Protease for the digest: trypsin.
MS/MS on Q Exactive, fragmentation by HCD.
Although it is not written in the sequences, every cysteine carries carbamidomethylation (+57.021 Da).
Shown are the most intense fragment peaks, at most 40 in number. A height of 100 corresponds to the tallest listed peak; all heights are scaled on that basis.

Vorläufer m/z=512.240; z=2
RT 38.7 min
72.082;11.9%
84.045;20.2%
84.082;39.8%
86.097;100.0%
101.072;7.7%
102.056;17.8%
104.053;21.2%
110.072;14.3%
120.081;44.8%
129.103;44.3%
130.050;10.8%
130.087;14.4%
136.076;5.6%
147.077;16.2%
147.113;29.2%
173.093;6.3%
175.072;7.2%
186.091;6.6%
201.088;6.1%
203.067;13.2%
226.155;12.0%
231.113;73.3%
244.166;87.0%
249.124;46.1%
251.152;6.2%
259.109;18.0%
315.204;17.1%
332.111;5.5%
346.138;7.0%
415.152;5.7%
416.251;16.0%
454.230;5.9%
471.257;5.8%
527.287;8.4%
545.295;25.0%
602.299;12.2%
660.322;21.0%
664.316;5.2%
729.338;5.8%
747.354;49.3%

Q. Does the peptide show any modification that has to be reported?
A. No modifications to list.

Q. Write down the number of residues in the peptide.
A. Peptide length = 9 residues.

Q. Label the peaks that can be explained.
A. 147.113 = y1 +K, 244.166 = y2 +P, 315.204 = y3 +A, 416.251 = y4 +T, 545.295 = y5 +E, 660.322 = y6 +D, 747.354 = y7 +S, 129.103 = y1-H2O, 130.087 = y1-NH3, 226.155 = y2-H2O, 527.287 = y5-H2O, 729.338 = y7-H2O, 259.109 = b2-H2O, 346.138 = b3-H2O, 102.056 = a1, 249.124 = a2, 173.093 = internal-TA, 175.072 = internal-SD-CO, 203.067 = internal-SD, 332.111 = internal-SDE, 84.045 = Imm-E-H2O, 84.082 = Imm-K-NH3, 120.081 = Imm-F

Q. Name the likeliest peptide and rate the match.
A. EFSDETAPK
Match confidence: 99%

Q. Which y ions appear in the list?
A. y1, y2, y3, y4, y5, y6 and y7.

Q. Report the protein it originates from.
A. Protein disulfide-isomerase (NEMVEDRAFT_v1g118540, A7SHH5), residues 235 to 243.

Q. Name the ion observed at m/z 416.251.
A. The ion at m/z 416.251 is y4, corresponding to the last 4 residues (TAPK), charge 1+.